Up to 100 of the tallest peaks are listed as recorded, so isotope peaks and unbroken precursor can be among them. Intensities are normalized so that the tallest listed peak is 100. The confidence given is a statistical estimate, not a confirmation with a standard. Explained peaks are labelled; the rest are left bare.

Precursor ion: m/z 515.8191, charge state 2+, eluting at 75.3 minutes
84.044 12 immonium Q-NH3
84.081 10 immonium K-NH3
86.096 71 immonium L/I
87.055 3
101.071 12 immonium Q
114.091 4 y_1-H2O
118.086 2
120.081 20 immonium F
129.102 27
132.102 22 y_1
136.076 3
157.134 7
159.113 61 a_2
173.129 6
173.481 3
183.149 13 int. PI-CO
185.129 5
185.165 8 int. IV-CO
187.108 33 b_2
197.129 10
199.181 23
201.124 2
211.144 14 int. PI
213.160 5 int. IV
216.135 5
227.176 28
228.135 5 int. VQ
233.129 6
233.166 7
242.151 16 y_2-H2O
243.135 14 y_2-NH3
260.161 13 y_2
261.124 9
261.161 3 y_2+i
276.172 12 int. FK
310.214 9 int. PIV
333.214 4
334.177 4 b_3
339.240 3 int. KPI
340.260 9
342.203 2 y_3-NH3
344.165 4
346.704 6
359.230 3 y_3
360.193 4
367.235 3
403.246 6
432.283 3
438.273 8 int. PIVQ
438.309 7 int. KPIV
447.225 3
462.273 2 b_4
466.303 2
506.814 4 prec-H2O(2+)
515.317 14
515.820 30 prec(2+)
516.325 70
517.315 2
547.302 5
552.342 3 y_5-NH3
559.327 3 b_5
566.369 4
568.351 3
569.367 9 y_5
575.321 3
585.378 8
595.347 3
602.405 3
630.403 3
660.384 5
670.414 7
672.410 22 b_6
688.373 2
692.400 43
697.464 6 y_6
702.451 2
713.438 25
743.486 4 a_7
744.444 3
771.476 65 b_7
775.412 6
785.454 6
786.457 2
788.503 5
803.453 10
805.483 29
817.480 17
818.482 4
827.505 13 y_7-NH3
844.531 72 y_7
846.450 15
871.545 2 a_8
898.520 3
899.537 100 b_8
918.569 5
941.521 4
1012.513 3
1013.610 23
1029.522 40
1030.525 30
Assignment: SVFKPIVQI
How sure: 0.99
PTMs: none
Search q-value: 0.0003
Organism: Homo sapiens
Observed mass: 1029.624 Da
Order taken from the database: S1-V2
Probable co-eluting peptide: ILLPYVSKV [z=2] - y_1 118.09, b_2 227.18, y_3 333.21, b_3 340.26, y_4 432.28, y_5 595.35, y_6 692.40, y_7 805.48, y_8 918.57

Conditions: Source organism: Homo sapiens. Sample conditions: run type: fraction series; strain: SK-N-MC expressing HLA-A*02:01; material: cells; health: Ewing sarcoma; treatment: untreated; extract: HLA class I peptides (bb7.2 immunoprecipitation); fraction: 7. Take into account that no protease digestion was applied to these peptides. MS/MS acquired on Orbitrap Fusion.